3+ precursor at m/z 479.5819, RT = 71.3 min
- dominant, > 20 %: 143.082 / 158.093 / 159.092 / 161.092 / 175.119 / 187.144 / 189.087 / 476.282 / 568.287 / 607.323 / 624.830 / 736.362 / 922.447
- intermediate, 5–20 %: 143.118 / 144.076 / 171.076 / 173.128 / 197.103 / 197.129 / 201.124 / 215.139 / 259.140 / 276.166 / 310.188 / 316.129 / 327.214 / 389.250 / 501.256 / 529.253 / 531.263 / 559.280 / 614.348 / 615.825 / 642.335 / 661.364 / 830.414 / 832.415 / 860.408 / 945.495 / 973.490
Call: STLGRWEMSLTR, secure, 99%
Formula: C61H101N19O19S
Calculated monoisotopic mass: 1435.7242 Da
Precursor error: -0.2 ppm
Intensity explained: 81%
Bond coverage: 9 of 11
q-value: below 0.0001
Source protein: Corticosteroid-binding globulin (SERPINA6, F7DRS2)
Precursor neutral mass: 1435.724 Da
Residues whose order the peaks leave open: S1-T2, G4-R5
Labelled peaks: 175.12 y1, 276.17 y2, 389.25 y3, 476.28 y4, 607.32 y5, 736.36 y6, 922.45 y7, 568.29 y9++, 624.83 y10++, 189.09 b2, 830.41 b7, 158.09 y1-NH3, 259.14 y2-NH3, 531.26 y8-NH3++, 559.28 y9-H2O++, 615.83 y10-H2O++, 171.08 b2-H2O, 161.09 a2, 173.13 int(SL-CO), 187.14 int(TL-CO), 197.13 int(TL-H2O), 201.12 int(SL), 215.14 int(TL), 316.13 int(WE), 327.21 int(LGR), 529.25 int(GRWE), 159.09 imm(W)

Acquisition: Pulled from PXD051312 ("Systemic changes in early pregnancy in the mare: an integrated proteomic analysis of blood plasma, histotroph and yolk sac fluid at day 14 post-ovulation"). The sample was obtained from Equus caballus. Protein digestion was performed with trypsin. Fragmentation | HCD.